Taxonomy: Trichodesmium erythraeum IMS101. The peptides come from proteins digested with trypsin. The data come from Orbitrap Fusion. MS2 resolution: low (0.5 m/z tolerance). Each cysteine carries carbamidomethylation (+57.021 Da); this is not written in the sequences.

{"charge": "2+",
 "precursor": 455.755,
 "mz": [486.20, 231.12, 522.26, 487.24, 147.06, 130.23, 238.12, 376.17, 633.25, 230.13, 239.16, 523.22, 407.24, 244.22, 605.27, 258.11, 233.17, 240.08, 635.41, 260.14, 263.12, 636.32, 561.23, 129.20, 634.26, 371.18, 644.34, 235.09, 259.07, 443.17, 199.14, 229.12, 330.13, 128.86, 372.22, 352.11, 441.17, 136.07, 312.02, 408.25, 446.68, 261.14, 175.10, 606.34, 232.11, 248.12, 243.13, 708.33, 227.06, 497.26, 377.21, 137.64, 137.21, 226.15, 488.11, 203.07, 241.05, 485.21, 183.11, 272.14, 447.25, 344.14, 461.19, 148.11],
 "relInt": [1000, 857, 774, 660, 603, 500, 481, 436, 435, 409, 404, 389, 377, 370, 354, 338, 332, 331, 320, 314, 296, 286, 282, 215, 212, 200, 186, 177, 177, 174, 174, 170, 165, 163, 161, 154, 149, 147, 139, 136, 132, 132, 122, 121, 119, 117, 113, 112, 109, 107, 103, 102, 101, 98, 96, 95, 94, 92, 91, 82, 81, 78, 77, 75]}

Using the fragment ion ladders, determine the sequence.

Taking the precursor at m/z 455.755 with its charge of 2+, we get a neutral mass of 909.495 Da.

From the C-terminus, the y series, with water plus one proton (19.018) as its origin:
y1 147.06: +128.04 = K/Q
y2 260.14: +113.08 = L/I
y3 407.24: +147.10 = F
y4 522.26: +115.02 = D
y5 635.41: +113.15 = L/I
End of the y ladder to MH+: 275.09 = a gap consistent with C(+57.02) + D, or F + K/Q, or K/Q + M(+15.99)

Result: [gap 275.09]LDFL(K/Q), incomplete where a mass is shown. I and L are not distinguished.

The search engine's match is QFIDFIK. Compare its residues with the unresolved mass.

275.09 Da is QF, whose residues add up to 275.127.
Calculated mass 909.496 Da; observed 909.495 Da.

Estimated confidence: confident, 99%
Assignments:
- b4-H2O, 486.20
- y4, 522.26
- y1, 147.06
- b5-H2O, 633.25
- y3, 407.24
- b2-H2O, 258.11
- y5, 635.41
- y2, 260.14
- b3-H2O, 371.18
- y3 iso1, 408.25
- prec-H2O 2+, 446.68
- a2, 248.12
- y2-NH3, 243.13